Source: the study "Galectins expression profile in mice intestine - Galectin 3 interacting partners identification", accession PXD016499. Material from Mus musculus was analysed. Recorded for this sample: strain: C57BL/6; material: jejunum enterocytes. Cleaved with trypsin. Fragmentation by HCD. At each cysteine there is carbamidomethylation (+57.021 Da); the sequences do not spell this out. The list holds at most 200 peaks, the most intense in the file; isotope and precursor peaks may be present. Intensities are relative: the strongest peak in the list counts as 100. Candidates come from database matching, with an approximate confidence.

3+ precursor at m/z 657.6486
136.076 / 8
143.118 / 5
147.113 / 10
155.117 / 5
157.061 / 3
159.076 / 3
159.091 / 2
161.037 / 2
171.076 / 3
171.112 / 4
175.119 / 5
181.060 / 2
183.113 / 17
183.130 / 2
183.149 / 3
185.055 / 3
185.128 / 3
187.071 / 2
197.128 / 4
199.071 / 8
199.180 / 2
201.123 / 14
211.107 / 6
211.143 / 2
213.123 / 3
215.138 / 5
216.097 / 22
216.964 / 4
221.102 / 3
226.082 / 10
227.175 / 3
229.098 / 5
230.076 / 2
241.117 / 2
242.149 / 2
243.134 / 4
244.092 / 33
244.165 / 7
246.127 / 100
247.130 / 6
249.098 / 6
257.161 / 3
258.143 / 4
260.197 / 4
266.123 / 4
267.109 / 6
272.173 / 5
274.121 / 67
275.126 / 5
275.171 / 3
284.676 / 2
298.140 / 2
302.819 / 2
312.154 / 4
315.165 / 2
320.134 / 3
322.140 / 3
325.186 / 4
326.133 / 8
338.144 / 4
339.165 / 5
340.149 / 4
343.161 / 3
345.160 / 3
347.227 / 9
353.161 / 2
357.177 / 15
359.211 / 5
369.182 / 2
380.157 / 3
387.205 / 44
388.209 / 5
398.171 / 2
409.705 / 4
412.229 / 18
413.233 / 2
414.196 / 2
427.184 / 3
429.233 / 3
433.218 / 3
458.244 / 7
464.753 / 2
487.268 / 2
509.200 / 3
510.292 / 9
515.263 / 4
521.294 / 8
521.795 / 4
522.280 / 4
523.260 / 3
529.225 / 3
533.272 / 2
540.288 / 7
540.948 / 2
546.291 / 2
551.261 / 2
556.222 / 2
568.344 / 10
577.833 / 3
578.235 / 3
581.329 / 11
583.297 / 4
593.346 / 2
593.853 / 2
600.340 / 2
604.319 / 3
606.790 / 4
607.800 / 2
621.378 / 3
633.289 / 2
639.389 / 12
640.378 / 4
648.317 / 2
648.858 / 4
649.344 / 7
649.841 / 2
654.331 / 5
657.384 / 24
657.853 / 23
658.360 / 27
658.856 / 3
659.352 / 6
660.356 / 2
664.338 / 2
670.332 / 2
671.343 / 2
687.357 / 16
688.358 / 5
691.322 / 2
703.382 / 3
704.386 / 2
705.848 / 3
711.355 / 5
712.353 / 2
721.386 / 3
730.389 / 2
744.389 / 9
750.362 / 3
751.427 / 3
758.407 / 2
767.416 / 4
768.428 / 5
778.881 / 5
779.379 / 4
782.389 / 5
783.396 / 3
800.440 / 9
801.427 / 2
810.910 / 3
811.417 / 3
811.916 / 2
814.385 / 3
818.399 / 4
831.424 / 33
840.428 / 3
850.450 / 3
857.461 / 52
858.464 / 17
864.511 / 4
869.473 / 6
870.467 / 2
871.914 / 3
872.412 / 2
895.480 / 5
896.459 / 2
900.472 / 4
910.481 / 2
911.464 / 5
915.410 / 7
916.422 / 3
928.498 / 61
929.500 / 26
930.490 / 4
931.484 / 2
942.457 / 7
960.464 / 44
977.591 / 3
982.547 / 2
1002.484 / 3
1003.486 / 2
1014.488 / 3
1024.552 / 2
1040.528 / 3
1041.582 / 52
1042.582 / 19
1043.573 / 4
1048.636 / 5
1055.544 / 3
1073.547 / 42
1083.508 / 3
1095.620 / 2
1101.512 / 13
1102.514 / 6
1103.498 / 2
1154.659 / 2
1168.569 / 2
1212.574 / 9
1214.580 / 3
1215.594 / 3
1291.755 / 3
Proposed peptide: EVDAGGDLISVSHLNDSDK
Probability: 90%
PTMs: none; Theoretical neutral mass: 1969.9229 Da; Mass error: +0.6 ppm; Bond coverage: 13 of 18; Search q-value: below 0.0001; Source protein: Gasdermin-E (Gsdme, Q9Z2D3); Protein positions: 12-30; Observed mass: 1969.924 Da; Order not fixed by the main ion series: E1-V2, S12-H13, N15-D18
Marked peaks: 147.11 -> y(1)+; 578.24 -> y(5)+; 691.32 -> y(6)+; 915.41 -> y(8)+; 1014.49 -> y(9)+; 1101.51 -> y(10)+; 551.26 -> y(10)++; 1214.58 -> y(11)+; 664.34 -> y(12)++; 750.36 -> y(14)++; 778.88 -> y(15)++; 814.39 -> y(16)++; 871.91 -> y(17)++; 529.23 -> b(6)+; 1083.51 -> y(10)-H2O+; 211.11 -> b(2)-H2O+; 326.13 -> b(3)-H2O+; 201.12 -> a(2)+; 779.38 -> y(15)++ M+1; 872.41 -> y(17)++ M+1; 1102.51 -> y(10)+ M+1; 1215.59 -> y(11)+ M+1
Probably co-isolated: EHALLAYTLGVK [z=2] - 267.11 -> b(2)+; 338.14 -> b(3)+; 751.43 -> y(7)+; 864.51 -> y(8)+; 977.59 -> y(9)+; 1048.64 -> y(10)+